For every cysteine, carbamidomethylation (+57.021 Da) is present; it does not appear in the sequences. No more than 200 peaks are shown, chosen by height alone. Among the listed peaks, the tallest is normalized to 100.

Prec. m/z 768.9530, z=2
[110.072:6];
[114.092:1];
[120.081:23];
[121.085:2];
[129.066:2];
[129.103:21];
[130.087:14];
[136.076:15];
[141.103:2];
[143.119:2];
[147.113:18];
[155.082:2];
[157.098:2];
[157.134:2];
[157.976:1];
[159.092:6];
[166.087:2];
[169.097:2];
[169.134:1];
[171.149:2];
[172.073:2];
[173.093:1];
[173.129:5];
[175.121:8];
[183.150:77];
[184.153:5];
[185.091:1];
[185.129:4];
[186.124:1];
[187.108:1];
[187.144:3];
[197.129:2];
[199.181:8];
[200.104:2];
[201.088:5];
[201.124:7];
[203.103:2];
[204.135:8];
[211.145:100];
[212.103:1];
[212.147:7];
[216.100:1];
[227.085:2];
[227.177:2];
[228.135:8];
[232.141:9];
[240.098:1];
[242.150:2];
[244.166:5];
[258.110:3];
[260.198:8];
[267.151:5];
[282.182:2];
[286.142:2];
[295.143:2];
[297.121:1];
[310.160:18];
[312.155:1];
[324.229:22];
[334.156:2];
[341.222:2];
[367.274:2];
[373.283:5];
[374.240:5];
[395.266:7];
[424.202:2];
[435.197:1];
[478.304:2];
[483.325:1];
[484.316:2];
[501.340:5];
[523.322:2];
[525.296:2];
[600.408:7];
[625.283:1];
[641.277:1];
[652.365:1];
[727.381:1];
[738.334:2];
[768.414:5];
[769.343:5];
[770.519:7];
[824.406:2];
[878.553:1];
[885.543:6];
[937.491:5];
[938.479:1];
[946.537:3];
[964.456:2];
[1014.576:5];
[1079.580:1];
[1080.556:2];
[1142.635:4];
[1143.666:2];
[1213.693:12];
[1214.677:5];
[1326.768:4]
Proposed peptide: PLIAQEDGIVQLIK (99%)
Modified residues: none | Molecular formula: C70H121N17O21 | Monoisotopic mass: 1535.8923 Da | Mass error: -0.6 ppm | Backbone bonds with an ion: 11 of 13 | Specificity: one end was not made by the enzyme | Residues whose order the peaks leave open: P1-L2, D7-G8
Peak assignments:
- 147.11: y1 +K
- 260.20: y2 +I
- 373.28: y3 +L
- 501.34: y4 +Q
- 600.41: y5 +V
- 885.54: y8 +DGI
- 1014.58: y9 +E
- 1142.64: y10 +Q
- 1213.69: y11 +A
- 1326.77: y12 +I
- 211.15: b2 +PL
- 324.23: b3 +I
- 395.27: b4 +A
- 523.32: b5 +Q
- 652.37: b6 +E
- 824.41: b8 +DG
- 937.49: b9 +I
- 129.10: y1-H2O
- 130.09: y1-NH3
- 484.32: y4-NH3
- 183.15: a2
- 367.27: a4
- 157.13: IA-CO internal
- 185.13: IA internal
- 199.18: LI-CO internal
- 200.10: AQ internal
- 227.18: LI internal
- 228.14: VQ internal
- 240.10: QE-H2O internal
- 242.15: QL internal
- 258.11: QE internal
- 286.14: DGI internal
- 341.22: IVQ internal
- 184.15: a2 M+1
- 212.15: b2 M+1

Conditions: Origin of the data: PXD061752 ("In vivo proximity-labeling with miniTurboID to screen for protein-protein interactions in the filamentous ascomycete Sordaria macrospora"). The sample comes from Sordaria macrospora. Sample details: material: mycelium, biotin affinity-enriched proteins; medium: Biomalt maize medium. Cleavage enzyme: trypsin. Note that the instrument was Q Exactive HF. The peak lists were processed by MaxQuant, which moves fragments of known charge to their 1+ m/z.